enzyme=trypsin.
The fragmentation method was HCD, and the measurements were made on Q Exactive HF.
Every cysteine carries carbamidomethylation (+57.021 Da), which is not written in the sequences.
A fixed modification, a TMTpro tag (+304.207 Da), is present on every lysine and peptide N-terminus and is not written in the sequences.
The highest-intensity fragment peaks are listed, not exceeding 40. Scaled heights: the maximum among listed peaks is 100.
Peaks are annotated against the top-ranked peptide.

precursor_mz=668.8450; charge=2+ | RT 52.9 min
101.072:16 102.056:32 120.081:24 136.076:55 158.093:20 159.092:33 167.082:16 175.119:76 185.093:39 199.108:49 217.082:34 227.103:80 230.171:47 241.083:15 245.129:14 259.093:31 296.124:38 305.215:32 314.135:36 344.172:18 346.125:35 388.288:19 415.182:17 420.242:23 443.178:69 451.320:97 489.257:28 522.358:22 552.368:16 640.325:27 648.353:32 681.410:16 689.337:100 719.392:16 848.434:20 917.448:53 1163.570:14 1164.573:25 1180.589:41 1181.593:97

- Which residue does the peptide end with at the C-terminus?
  Arginine [R].

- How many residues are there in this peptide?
  Peptide length = 8 residues.

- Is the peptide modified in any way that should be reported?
  Modifications to report: none.

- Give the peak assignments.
  175.119 y1 +R; 489.257 y3 +QW; 689.337 y5 +AE; 917.448 y7 +LD; 420.242 b1 +D; 648.353 b3 +LD; 719.392 b4 +A; 848.434 b5 +E; 158.093 y1-NH3; 344.172 y2-NH3; 101.072 imm Q; 102.056 imm E; 159.092 imm W; 305.215 cleaved tag

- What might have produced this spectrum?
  {"DLDAEQWR": "confident"}